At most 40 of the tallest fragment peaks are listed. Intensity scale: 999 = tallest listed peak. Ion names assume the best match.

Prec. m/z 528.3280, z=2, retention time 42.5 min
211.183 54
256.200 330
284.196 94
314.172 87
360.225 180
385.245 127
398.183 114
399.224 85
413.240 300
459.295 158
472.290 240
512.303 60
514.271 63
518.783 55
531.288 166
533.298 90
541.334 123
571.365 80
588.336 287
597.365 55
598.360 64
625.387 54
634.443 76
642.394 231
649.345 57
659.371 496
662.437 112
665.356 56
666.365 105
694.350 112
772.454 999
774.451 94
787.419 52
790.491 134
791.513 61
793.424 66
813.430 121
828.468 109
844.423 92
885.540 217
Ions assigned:
360.225	y3 +VNK
459.295	y4 +V
588.336	y5 +E
659.371	y6 +A
772.454	y7 +I
885.540	y8 +I
284.196	b2 +(+57.02)-II
597.365	b5 +IAE
256.200	a2
314.172	internal IAE
399.224	internal AEVV
413.240	internal IAEV
Peptide call: (+57.02)-IIIAEVVNK - strong
PTMs: carbamidomethylation on the N-terminus | Molecular formula: C48H86N12O14 | Theoretical neutral mass: 1054.6386 Da | Precursor mass error: +2.7 ppm | Intensity explained: 54% | Bonds covered: 6 of 8 | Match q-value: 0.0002

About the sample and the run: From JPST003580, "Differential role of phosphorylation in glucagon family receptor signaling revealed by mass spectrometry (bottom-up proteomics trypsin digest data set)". Taxon: Homo sapiens. Recorded for this sample: strain: FreeStyle 293-F; material: cells; treatment: vehicle (DMSO); time: 10 min. Digest: trypsin.